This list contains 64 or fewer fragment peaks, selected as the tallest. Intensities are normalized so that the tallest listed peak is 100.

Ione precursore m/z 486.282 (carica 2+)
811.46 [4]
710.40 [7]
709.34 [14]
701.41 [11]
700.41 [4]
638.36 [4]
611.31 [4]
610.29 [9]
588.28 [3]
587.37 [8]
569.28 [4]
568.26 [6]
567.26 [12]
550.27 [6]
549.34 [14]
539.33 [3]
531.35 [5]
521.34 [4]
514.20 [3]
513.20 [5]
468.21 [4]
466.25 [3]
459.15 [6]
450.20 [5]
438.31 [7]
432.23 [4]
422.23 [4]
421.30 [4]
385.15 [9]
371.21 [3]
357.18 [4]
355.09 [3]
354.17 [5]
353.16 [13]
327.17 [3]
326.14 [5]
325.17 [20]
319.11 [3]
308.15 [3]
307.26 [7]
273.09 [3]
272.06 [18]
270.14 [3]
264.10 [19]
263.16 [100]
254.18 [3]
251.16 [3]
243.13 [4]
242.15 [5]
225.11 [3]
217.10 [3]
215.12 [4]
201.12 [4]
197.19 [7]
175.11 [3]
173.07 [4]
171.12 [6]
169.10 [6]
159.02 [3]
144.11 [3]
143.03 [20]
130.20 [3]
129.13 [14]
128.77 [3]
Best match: AAELKPVPF
How sure: 99%
Mods: none | Theoretical neutral mass: 970.5488 Da | Intensity explained: 44% | Protein match: DUF2854 domain-containing protein (Tery_3542, Q10YP5) | Position in protein: 53-61 | Precursor neutral mass: 970.549 Da
Identified fragments: 143.03 b2; 263.16 y2; 272.06 b3; 357.18 a4; 385.15 b4; 459.15 y4; 513.20 b5; 587.37 y5; 588.28 y5 iso1; 610.29 b6; 611.31 b6 iso1; 700.41 y6; 709.34 b7; 710.40 b7 iso1; 811.46 y7-H2O

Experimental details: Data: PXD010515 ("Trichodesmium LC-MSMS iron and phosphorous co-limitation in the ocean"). Taxon: Trichodesmium erythraeum IMS101. Proteins were subjected to digestion with trypsin. MS/MS acquired on Orbitrap Fusion. Fragment m/z values are accurate only to about 0.5.